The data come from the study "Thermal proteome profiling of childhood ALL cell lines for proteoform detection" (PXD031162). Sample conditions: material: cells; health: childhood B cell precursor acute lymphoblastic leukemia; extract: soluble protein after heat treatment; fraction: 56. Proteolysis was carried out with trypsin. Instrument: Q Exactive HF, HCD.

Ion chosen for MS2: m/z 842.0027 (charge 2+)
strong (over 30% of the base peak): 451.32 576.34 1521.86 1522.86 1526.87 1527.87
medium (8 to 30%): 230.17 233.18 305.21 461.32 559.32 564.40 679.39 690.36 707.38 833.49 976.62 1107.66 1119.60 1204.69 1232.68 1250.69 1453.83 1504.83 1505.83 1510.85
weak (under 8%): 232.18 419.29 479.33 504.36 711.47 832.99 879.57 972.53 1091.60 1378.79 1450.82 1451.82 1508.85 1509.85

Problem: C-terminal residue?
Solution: K (lysine).

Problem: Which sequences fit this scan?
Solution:
  [+304.2071]-RDMPPAFIK[+304.2071] (prob. 99%)

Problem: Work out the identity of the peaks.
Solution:
- tag ion, 305.21
- y1, 451.32
- b1, 461.32
- b2-NH3, 559.32
- y2, 564.40
- b2, 576.34
- a3, 679.39
- b3-NH3, 690.36
- b3, 707.38
- y3, 711.47
- precursor-H2O²⁺, 832.99
- precursor-NH3²⁺, 833.49
- y5, 879.57
- b6, 972.53
- y6, 976.62
- a7, 1091.60
- y7, 1107.66
- b7, 1119.60
- a8, 1204.69
- b8, 1232.68

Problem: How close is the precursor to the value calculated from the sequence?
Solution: Referenced to the computed m/z of 841.9990, the error is +4.4 ppm.